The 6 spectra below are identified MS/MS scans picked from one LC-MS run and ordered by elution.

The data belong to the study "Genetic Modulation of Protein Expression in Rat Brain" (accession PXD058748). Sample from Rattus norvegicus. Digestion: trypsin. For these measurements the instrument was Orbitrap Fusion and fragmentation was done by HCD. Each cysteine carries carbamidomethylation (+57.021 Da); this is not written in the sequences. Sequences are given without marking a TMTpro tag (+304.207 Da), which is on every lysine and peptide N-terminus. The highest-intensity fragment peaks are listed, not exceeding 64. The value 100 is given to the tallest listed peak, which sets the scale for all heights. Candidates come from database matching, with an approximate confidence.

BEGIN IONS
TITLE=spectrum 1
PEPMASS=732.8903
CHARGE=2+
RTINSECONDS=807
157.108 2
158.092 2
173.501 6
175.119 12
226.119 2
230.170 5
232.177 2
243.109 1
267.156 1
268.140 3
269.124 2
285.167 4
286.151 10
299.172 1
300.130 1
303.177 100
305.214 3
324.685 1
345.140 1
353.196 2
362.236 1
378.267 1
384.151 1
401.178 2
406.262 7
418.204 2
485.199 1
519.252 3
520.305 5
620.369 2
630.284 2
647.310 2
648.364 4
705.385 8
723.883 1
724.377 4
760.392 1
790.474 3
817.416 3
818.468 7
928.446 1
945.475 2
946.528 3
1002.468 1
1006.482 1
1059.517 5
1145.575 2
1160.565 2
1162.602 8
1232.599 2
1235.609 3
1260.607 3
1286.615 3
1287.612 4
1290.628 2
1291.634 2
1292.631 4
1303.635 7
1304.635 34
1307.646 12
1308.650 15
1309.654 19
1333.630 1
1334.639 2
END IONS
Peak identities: y1 at 175.119; y2 at 303.177; y3 at 418.204; y4 at 519.252; y5 at 647.310; y6 at 760.392; y7 at 817.416; y8 at 945.475; y9 at 1059.517; b1 at 406.262; b2 at 520.305; b3 at 648.364; b4 at 705.385; b5 at 818.468; b6 at 946.528; b8 at 1162.602; y1-18 at 157.108; y1-17 at 158.092; y2-18 at 285.167; y2-17 at 286.151; y3-17 at 401.178; y5-17 at 630.284; y8-17 at 928.446; b8-17 at 1145.575; a1 at 378.267; a3 at 620.369; a5 at 790.474; prec-18^2 at 723.883; prec-17^2 at 724.377; int(NQ) at 243.109; int(QGL) at 299.172; int(NQG) at 300.130; int(QTD) at 345.140; cleaved tag at 305.214
Leading candidate: TNQGLQTDQR
Confidence: 99%
Matched intensity: 60%

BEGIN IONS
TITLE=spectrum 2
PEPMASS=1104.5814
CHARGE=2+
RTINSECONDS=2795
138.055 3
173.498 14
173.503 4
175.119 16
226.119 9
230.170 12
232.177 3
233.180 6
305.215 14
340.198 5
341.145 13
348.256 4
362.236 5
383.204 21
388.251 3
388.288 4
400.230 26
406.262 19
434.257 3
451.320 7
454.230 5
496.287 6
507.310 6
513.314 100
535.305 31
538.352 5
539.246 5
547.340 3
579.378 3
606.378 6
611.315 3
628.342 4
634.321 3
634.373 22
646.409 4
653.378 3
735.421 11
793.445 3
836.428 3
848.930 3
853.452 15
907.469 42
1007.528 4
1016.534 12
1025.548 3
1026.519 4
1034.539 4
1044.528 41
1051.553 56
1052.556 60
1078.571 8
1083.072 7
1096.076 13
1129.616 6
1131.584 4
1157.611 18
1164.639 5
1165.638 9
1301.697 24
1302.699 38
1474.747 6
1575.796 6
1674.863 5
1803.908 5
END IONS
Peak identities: y1 at 175.119; y3 at 400.230; y4 at 513.314; y5 at 628.342; y7 at 853.452; y9 at 1051.553; y10 at 1164.639; y11 at 1301.697; b1 at 406.262; b2 at 535.305; b3 at 634.373; b4 at 735.421; b6 at 907.469; b7 at 1044.528; b8 at 1157.611; y3-17 at 383.204; y4-17 at 496.287; y5-17 at 611.315; y7-17 at 836.428; b7-18 at 1026.519; a2 at 507.310; a3 at 606.378; a7 at 1016.534; a8 at 1129.616; prec-17^2 at 1096.076; int(PQ) at 226.119; int(PQD) at 341.145; int(PQDL) at 454.230; int(PTPQD) at 539.246; cleaved tag at 305.215; y9 M+1 at 1052.556; y11 M+1 at 1302.699
Leading candidate: TEVTGDHIPTPQDLPQR
Confidence: 99%
Matched intensity: 80%

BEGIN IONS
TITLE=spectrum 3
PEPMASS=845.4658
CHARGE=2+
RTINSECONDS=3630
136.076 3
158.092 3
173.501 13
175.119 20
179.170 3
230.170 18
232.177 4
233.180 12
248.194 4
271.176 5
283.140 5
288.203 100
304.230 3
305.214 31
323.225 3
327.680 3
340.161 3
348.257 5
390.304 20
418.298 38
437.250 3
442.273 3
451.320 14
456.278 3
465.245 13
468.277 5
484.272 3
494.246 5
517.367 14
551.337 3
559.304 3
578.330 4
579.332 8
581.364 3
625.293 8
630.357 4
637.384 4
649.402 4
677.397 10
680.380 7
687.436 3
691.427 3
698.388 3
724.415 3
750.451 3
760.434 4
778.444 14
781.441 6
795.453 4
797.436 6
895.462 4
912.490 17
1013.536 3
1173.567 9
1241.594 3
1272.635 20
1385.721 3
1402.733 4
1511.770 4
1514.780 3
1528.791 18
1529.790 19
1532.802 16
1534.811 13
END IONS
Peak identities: y1 at 175.119; y2 at 288.203; y6 at 630.357; y9 at 912.490; y10 at 1013.536; y11 at 1173.567; y12 at 1272.635; b1 at 418.298; b2 at 517.367; b3 at 677.397; b4 at 778.444; b11 at 1402.733; y1-17 at 158.092; y2-17 at 271.176; y9-17 at 895.462; b4-18 at 760.434; a1 at 390.304; a3 at 649.402; a4 at 750.451; int(PGQ) at 283.140; int(PGQG) at 340.161; cleaved tag at 305.214
Leading candidate: IVCTPGQGLGDLR
Confidence: 99%
Matched intensity: 56%

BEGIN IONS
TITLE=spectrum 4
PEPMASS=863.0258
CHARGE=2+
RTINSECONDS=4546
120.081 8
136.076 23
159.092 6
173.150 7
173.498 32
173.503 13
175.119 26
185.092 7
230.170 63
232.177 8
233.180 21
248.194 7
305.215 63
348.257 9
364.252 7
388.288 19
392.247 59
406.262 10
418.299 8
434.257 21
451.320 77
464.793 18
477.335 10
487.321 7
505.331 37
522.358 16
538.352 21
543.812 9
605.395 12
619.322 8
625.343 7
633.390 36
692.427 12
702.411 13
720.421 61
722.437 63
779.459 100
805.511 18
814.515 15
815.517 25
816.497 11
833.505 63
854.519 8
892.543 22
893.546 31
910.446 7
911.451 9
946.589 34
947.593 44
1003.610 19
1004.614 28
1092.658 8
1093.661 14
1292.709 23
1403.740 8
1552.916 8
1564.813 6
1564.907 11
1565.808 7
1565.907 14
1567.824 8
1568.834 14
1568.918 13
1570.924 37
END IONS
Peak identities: y1 at 451.320; y2 at 538.352; y4 at 722.437; y5 at 779.459; y6 at 892.543; y8 at 1092.658; b1 at 392.247; b2 at 505.331; b3 at 633.390; b4 at 720.421; b5 at 833.505; b6 at 946.589; b7 at 1003.610; b2-18 at 487.321; b4-18 at 702.411; a1 at 364.252; a2 at 477.335; a3 at 605.395; a4 at 692.427; a5 at 805.511; int(PS) at 185.092; cleaved tag at 305.215
Leading candidate: SLQSLLGPSSK
Confidence: 99%
Matched intensity: 52%

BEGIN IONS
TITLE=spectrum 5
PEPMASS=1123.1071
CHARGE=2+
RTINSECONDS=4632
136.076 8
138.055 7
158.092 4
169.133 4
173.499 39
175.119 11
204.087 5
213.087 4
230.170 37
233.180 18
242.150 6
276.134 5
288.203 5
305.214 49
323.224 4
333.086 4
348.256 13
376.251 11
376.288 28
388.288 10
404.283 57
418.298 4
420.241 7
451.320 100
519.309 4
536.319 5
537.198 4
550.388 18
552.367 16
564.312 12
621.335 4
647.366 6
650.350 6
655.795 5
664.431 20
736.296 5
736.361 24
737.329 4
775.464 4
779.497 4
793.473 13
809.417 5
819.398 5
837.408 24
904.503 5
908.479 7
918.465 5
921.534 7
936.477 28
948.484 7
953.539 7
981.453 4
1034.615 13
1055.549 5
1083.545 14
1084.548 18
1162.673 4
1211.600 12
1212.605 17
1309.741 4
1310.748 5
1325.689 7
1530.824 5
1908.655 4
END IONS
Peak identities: y1 at 451.320; y2 at 550.388; y3 at 664.431; y4 at 793.473; y5 at 921.534; y6 at 1034.615; y7 at 1162.673; y8 at 1309.741; b1 at 404.283; b2 at 564.312; b3 at 621.335; b4 at 736.361; b5 at 837.408; b6 at 936.477; b7 at 1083.545; b8 at 1211.600; y4-18 at 775.464; y5-17 at 904.503; b5-18 at 819.398; b6-18 at 918.465; a1 at 376.288; a2 at 536.319; a5 at 809.417; a6 at 908.479; a7 at 1055.549; int(QL) at 242.150; int(FQ) at 276.134; int(CGD) at 333.086; cleaved tag at 305.214; b7 M+1 at 1084.548; b8 M+1 at 1212.605; y8 M+1 at 1310.748
Leading candidate: VCGDTVFQLQENVK
Confidence: 99%
Matched intensity: 66%

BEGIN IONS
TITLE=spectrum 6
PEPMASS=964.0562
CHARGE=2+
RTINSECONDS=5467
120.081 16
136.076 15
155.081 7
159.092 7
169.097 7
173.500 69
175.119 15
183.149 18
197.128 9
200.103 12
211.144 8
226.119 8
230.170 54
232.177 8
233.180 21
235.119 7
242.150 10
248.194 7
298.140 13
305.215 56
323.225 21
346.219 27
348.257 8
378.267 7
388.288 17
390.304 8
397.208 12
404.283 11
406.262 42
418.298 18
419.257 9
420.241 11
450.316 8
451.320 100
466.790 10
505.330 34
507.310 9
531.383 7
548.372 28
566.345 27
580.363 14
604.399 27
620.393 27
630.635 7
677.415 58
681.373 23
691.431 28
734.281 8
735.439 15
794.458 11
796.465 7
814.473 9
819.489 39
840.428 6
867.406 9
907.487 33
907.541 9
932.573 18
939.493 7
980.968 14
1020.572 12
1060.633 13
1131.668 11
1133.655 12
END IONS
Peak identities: y1 at 451.320; y2 at 566.345; y3 at 681.373; y4 at 794.458; y5 at 907.541; b1 at 406.262; b2 at 505.330; b3 at 604.399; b4 at 735.439; b6 at 907.487; b7 at 1020.572; b8 at 1133.655; a1 at 378.267; cleaved tag at 305.215
Leading candidate: TVVMGDLLIDDK
Confidence: 99%
Matched intensity: 34%